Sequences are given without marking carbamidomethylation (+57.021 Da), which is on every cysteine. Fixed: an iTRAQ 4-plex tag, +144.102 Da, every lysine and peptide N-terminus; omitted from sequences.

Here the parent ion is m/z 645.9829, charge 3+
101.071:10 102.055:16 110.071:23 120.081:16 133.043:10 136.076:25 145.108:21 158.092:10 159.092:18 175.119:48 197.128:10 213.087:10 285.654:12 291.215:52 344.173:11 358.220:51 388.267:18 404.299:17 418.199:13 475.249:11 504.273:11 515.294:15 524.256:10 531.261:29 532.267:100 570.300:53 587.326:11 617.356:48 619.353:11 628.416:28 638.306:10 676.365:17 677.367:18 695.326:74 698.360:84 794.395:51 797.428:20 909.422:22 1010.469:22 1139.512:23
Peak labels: y1 +R at 175.119, y4 +NYW at 638.306, y5 +G at 695.326, y6 +V at 794.395, y7 +D at 909.422, y8 +T at 1010.469, y9 +E at 1139.512, b2 +VN at 358.220, b4 +PD at 570.300, b5 +Q at 698.360, b6 +V at 797.428, y1-NH3 at 158.092, y2-NH3 at 344.173, internal PD at 213.087, immonium Q at 101.071, immonium E at 102.055, immonium Y at 136.076, immonium W at 159.092, tag ion at 145.108
Best match: VNPDQVETDVGNYWR (confidence 99%)
Mods: only the fixed ones
Mass error: +1.3 ppm
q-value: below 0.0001
Protein: Dynein axonemal heavy chain 7 (Dnah7c, A0A087WR13)
Location: 791-805
Species: Mus musculus
Neutral mass: 1934.927 Da
Stretches of unproven order: V1-N2, P3-D4, N12-W14

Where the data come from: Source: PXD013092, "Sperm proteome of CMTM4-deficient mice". The biological source of the sample is Mus musculus. Conditions of this sample: material: sperm; itraq mix: Cmtm4 knockout and wild type. Protease: trypsin. Note that the instrument was Q Exactive.